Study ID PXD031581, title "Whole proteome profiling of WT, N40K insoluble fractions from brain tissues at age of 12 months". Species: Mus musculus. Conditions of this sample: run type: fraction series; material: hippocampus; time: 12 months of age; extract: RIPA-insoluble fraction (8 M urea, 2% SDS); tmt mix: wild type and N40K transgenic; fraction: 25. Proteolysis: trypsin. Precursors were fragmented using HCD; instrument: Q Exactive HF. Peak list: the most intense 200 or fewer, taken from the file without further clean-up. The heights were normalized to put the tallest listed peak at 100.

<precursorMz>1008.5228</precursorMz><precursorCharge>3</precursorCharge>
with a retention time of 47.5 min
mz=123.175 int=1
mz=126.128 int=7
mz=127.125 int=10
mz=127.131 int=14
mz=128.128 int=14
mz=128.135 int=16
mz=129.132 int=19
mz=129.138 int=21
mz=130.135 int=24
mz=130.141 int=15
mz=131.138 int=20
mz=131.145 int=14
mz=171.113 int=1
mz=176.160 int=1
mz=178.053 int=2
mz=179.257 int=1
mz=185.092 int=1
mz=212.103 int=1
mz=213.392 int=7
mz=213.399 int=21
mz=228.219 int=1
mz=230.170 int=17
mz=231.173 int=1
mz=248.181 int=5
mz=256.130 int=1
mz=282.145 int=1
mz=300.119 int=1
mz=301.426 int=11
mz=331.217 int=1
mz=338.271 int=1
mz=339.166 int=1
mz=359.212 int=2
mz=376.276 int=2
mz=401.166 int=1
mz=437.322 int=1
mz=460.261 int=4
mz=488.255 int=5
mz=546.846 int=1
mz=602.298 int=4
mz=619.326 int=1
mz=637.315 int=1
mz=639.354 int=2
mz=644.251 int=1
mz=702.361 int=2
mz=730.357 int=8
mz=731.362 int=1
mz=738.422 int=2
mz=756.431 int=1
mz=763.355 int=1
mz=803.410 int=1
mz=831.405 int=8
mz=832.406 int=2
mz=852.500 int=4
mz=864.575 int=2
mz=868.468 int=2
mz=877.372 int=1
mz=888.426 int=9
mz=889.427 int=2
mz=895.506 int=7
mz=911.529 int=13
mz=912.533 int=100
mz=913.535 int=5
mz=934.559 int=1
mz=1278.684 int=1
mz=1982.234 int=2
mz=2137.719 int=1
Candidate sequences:
- [+229.1629]-EENQTGPTTTPSDTQDLDMK[+229.1629]K[+229.1629] [0.99]
Mods: a TMT 6/10/11-plex tag on the N-terminus, a TMT 6/10/11-plex tag on K20 and a TMT 6/10/11-plex tag on K21
Molecular formula: C118[13C]12H214N29[15N]3O47S
Monoisotopic mass: 3022.5373 Da
Explained intensity: 55%
Bond coverage: 10 of 20
From protein: Paralemmin-1 (Palm, Q9Z0P4)
Taxon: Mus musculus
Order not fixed by the main ion series: P7-T10, P11-D16, L17-D18, M19-K20
Peak assignments:
* 376.276 = y1
* 864.575 = y3
* 546.846 = y5++
* 868.468 = y11++
* 359.212 = b1
* 488.255 = b2
* 602.298 = b3
* 730.357 = b4
* 831.405 = b5
* 888.426 = b6
* 331.217 = a1
* 460.261 = a2
* 702.361 = a4
* 803.410 = a5
* 230.170 = cleaved tag
* 126.128 = reporter
* 127.125 = reporter
* 127.131 = reporter
* 128.128 = reporter
* 128.135 = reporter
* 129.132 = reporter
* 129.138 = reporter
* 130.135 = reporter
* 130.141 = reporter
* 131.138 = reporter
* 131.145 = reporter
* 231.173 = cleaved tag isotope
* 731.362 = b4 isotope
* 832.406 = b5 isotope
* 889.427 = b6 isotope